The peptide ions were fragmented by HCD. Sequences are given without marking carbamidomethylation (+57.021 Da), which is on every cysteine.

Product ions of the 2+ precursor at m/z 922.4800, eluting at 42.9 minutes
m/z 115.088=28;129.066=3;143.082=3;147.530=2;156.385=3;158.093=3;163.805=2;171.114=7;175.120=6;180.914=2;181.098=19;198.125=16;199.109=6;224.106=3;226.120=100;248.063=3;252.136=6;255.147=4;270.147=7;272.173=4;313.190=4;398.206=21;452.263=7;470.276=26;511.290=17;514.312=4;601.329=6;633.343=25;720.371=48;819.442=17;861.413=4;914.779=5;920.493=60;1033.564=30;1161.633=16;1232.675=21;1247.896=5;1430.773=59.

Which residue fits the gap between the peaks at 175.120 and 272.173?
It works out to 97.053, which fits proline (P) (residue mass 97.053).

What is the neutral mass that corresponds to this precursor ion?
In daltons, 1842.945, from (m/z − 1.00728) × 2.

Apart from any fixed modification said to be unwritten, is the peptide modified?
No.

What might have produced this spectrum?
STPQPTAQITVSYPTPR
ID confidence: 90%
Not ruled out: nothing close

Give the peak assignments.
158.093,y1-NH3
171.114,int TP-CO
175.120,y1
181.098,int TP-H2O
198.125,int PQ-CO
199.109,int TP
226.120,int PQ
252.136,int PTA-H2O
255.147,y2-NH3
270.147,int PTA
272.173,y2
313.190,int AQI
398.206,int QPTA
452.263,y4-H2O
470.276,y4
511.290,int PTAQI
633.343,y5
720.371,y6
819.442,y7
920.493,y8
1033.564,y9
1161.633,y10
1232.675,y11
1430.773,y13

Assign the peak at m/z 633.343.
The peak at m/z 633.343 belongs to y5, i.e. the last 5 residues (YPTPR), charge 1+.